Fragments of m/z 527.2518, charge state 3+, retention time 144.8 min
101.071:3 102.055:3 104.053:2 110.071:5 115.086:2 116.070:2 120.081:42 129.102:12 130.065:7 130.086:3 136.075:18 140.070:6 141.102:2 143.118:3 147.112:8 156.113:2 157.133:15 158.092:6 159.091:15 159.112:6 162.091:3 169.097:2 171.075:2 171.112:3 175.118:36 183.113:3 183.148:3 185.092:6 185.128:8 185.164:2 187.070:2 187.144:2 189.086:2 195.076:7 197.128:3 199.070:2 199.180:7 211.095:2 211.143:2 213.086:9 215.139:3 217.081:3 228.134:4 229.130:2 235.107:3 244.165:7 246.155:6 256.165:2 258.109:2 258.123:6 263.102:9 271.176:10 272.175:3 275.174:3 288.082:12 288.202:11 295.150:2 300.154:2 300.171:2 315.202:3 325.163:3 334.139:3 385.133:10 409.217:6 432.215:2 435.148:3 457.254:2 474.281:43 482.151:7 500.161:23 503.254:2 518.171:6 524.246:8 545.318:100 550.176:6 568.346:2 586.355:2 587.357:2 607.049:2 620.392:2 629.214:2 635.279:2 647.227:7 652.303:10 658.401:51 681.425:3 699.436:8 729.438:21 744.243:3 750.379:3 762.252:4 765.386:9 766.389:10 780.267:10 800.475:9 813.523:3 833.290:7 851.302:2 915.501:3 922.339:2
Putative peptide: ETDGDFDAAIAWLR (confidence 0.99)
PTMs: none; Chemical formula: C70H102N18O24; Theoretical neutral mass: 1578.7314 Da; Error: +1.3 ppm; Matched intensity: 67%; Backbone bonds with an ion: 9 of 13; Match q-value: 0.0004; Measured neutral mass: 1578.734 Da; Order not fixed by the main ion series: E1-D5
Interpreted peaks: 102.055 [a1+]; 120.081 [immonium F]; 157.133 [int(AI-CO)]; 158.092 [y1-NH3+]; 159.091 [immonium W]; 175.118 [y1+]; 185.128 [int(AI)]; 187.070 [int(DA)]; 189.086 [int(TD-CO)]; 199.070 [int(TD-H2O)]; 213.086 [b2-H2O+]; 217.081 [int(TD)]; 229.130 [y3-NH3++]; 235.107 [int(DF-CO)]; 256.165 [int(AAI)]; 258.109 [int(DAA)]; 258.123 [int(AW)]; 263.102 [int(DF)]; 271.176 [y2-NH3+]; 272.175 [int(WL-CO)]; 288.082 [int(DGD)]; 288.202 [y2+]; 300.171 [int(WL)]; 334.139 [int(FDA)]; 385.133 [b4-H2O+]; 435.148 [int(DGDF)]; 457.254 [y3-NH3+]; 474.281 [y3+]; 500.161 [b5-H2O+]; 518.171 [b5+]; 545.318 [y4+]; 647.227 [b6-H2O+]; 658.401 [y5+]; 729.438 [y6+]; 762.252 [b7-H2O+]; 780.267 [b7+]; 800.475 [y7+]; 833.290 [b8-H2O+]; 851.302 [b8+]; 915.501 [y8+]; 922.339 [b9+]

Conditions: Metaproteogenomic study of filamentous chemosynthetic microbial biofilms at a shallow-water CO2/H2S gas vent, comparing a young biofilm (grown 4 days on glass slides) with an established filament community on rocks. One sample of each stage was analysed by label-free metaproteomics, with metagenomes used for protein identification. Experimental condition: organism: microbial mat metagenome (Epsilon- and Gammaproteobacteria); material: filamentous microbial biofilm; setting: shallow-water marine gas vent, about 3 m depth; extract: total protein, Laemmli buffer and urea, in-gel trypsin digest; method: label-free nanoLC-MS/MS, C18, Q Exactive HF, data-dependent acquisition. Proteins were proteolysed with trypsin.